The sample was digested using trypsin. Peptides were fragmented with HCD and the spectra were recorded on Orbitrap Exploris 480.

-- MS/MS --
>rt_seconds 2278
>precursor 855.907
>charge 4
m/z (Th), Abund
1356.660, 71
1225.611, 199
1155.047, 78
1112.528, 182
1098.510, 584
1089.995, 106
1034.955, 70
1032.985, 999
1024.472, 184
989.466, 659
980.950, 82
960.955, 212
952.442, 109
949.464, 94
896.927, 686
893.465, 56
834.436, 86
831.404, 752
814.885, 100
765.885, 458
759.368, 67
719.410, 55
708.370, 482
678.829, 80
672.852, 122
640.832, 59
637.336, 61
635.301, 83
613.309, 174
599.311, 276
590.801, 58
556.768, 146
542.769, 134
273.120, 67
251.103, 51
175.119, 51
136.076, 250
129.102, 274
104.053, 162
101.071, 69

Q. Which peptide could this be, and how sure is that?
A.
* KYGKELDDYLMSGQMMDAAQAMHALYRQR [99%]

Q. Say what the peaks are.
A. 101.071 -> Q immonium, 104.053 -> M immonium, 136.076 -> Y immonium, 175.119 -> y1, 273.120 -> int(SGQ), 556.768 -> b9++, 613.309 -> b10++, 637.336 -> y10++, 672.852 -> y11++, 678.829 -> b11++, 708.370 -> y12++, 719.410 -> b6, 765.885 -> y13++, 814.885 -> b14++, 831.404 -> y14++, 834.436 -> b7, 896.927 -> y15++, 949.464 -> b8, 952.442 -> y16-NH3++, 960.955 -> y16++, 980.950 -> y17-NH3++, 989.466 -> y17++, 1024.472 -> y18-NH3++, 1032.985 -> y18++, 1089.995 -> y19-NH3++, 1098.510 -> y19++, 1112.528 -> b9, 1155.047 -> y20++, 1225.611 -> b10, 1356.660 -> b11

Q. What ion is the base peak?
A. m/z 1032.985 is y18++: the last 18 residues (SGQMMDAAQAMHALYRQR), charge 2+.

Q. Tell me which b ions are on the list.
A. b6, b7, b8, b9, b10, b11 and b14.

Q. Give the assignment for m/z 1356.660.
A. Assignment for m/z 1356.660: b11, i.e. the first 11 residues (KYGKELDDYLM), charge 1+.

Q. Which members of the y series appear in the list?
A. y1, y10, y11, y12, y13, y14, y15, y16, y17, y18, y19 and y20.